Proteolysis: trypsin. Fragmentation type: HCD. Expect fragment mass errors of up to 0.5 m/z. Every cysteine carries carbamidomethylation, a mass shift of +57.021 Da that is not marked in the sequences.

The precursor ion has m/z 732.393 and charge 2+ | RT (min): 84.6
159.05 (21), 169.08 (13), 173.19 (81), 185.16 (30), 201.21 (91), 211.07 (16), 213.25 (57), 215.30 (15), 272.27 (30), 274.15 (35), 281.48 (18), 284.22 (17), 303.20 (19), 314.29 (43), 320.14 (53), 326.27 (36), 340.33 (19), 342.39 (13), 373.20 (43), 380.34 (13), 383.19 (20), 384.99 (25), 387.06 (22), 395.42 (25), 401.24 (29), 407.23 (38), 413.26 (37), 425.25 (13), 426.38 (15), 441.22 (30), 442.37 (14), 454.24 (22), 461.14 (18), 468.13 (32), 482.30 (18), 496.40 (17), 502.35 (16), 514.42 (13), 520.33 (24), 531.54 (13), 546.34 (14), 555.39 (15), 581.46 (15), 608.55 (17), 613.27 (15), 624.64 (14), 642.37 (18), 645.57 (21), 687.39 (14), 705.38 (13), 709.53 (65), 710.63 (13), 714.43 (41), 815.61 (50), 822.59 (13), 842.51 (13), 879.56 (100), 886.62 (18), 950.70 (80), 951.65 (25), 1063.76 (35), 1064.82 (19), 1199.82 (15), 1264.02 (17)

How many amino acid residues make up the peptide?
14 residues long.

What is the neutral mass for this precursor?
Result 1462.771 Da; calc: (m/z − 1.00728) × 2.

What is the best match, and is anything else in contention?
1. SIAELAGITNM[Oxidation]LSK [0.99]

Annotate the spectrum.
ion	m/z
y8+	879.56
b2+	201.21
a2+	173.19
y9+	950.70
y6+	709.53
y10+	1063.76
b3+	272.27
b4+	401.24
y9+ isotope	951.65
b4-H2O+	383.19
y10+ isotope	1064.82
b7+	642.37
y5+	608.55
b5-H2O+	496.40
y7+	822.59
b5+	514.42
y6+ isotope	710.63

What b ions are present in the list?
b2, b3, b4, b5 and b7.

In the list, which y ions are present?
y5, y6, y7, y8, y9 and y10.

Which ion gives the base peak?
m/z 879.56 = y8+; the last 8 residues (GITNMLSK), charge 1+.

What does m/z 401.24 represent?
m/z 401.24 is identified as b4+, representing the first 4 residues (SIAE), charge 1+.